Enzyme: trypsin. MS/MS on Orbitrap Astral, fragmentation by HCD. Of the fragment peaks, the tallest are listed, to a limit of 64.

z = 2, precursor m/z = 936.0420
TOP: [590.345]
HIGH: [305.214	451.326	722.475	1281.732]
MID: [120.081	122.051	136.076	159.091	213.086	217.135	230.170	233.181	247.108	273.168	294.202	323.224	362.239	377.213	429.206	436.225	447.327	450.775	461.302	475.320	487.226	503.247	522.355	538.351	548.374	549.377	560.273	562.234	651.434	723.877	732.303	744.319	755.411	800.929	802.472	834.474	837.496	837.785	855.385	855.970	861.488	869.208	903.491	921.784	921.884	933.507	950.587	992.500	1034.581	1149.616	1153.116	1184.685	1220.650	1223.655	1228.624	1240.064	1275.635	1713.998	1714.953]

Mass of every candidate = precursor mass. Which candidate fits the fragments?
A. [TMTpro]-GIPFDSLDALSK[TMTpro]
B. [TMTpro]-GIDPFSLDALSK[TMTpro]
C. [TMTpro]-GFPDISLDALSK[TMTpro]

[TMTpro]-GIDPFSLDALSK[TMTpro], candidate B. Number of matched b and y ions: 12 for A, 15 for B and 11 for C.

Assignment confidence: secure
Peak assignments: 120.081 imm. F, 213.086 int DP, 305.214 intact tag, 362.239 b1, 447.327 a2, 451.326 y1, 475.320 b2, 538.351 y2, 560.273 int PFSLD, 590.345 b3, 651.434 y3, 722.475 y4, 834.474 b5, 837.496 y5, 903.491 b6-H2O, 950.587 y6, 1034.581 b7, 1149.616 b8, 1184.685 y8, 1220.650 b9, 1281.732 y9